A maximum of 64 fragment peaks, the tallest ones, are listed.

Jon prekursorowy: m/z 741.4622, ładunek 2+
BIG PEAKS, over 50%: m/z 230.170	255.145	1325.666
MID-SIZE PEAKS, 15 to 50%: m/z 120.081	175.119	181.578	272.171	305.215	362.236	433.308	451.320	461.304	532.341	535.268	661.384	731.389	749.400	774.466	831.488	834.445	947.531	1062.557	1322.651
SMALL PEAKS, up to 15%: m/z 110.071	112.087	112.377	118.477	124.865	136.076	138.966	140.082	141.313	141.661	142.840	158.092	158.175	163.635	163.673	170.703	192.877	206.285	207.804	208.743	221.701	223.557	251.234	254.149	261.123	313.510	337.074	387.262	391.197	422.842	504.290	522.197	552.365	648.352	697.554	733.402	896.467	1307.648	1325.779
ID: [+304.2071]-GVAELGVTK[+304.2071] - very strong, 99%
Modifications: a TMTpro tag on the N-terminus and a TMTpro tag on K9 | Precursor error: -0.8 ppm | Protein match: Protein FAM32A (Fam32a, Q9CR80) | Location: 16-24
Annotated peaks:
451.320: y1+
552.365: y2+
362.236: b1+
461.304: b2+
532.341: b3+
661.384: b4+
774.466: b5+
831.488: b6+
433.308: a2+
305.215: tag ion

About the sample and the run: Sample species: Mus musculus. Sample conditions: material: chondrocytes; extract: total protein (unenriched); fraction: 08. Proteins were proteolysed with trypsin. Mass spectrometer used: Orbitrap Fusion Lumos.